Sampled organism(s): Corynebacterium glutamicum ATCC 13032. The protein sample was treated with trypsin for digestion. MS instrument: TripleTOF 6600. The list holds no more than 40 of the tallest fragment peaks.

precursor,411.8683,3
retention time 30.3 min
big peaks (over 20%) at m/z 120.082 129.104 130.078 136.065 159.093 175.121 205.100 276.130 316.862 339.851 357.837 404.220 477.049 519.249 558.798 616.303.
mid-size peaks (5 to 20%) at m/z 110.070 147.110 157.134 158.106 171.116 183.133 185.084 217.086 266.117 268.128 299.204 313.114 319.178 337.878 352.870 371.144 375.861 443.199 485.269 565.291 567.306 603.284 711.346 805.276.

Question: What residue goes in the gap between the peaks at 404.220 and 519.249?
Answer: It works out to 115.029, which fits aspartate (D) (residue mass 115.027).

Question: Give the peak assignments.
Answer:
y1 +R 175.12
y3 +TQ 404.22
y4 +D 519.25
y5 +P 616.30
b2 +FG 205.10
b3 +A 276.13
imm(F) 120.08

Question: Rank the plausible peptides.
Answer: FGALDNPDTQR (99%)